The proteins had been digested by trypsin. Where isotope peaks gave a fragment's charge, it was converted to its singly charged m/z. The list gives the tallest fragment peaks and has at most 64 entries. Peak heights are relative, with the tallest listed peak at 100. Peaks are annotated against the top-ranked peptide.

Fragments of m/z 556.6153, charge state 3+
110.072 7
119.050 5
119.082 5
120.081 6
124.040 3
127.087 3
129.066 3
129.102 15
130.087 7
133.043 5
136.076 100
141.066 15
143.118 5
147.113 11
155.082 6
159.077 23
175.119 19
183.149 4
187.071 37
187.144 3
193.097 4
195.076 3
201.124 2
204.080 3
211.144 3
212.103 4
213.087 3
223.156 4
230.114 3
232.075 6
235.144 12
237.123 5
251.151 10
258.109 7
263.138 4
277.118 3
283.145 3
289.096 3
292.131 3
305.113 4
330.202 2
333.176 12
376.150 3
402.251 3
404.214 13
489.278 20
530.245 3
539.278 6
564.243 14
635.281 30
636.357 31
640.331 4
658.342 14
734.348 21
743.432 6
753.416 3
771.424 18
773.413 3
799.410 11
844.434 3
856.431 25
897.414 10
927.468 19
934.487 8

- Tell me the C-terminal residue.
  The residue is lysine (K).

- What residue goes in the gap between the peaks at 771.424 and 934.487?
  They sit 163.063 apart, and that matches tyrosine (Y) (residue mass 163.063).

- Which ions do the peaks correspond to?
  m/z 129.07: internal-AG
m/z 129.10: y1-H2O
m/z 130.09: y1-NH3
m/z 133.04: C(cam) immonium
m/z 136.08: Y immonium
m/z 147.11: y1
m/z 159.08: internal-EG-CO
m/z 187.07: internal-EG
m/z 204.08: internal-AC[Carbamidomethyl]-CO
m/z 232.08: internal-AC[Carbamidomethyl]
m/z 235.14: internal-YV-CO
m/z 258.11: internal-AGE
m/z 263.14: internal-YV
m/z 289.10: internal-C[Carbamidomethyl]AG
m/z 333.18: y3
m/z 404.21: y4
m/z 564.24: y5
m/z 635.28: y6
m/z 640.33: b6-H2O
m/z 658.34: b6
m/z 734.35: y7
m/z 743.43: a7
m/z 753.42: b7-H2O
m/z 771.42: b7
m/z 897.41: y8
m/z 934.49: b8

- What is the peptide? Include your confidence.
  * KLETEGIYVAC[Carbamidomethyl]AGEK: 99%

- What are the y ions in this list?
  y1, y3, y4, y5, y6, y7 and y8.

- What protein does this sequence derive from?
  Transducin beta-like protein 3 (LOC118264413, A0A9R0CXL9, Spodoptera frugiperda), residues 255 to 269; the same sequence is also encoded elsewhere (other genes: 1).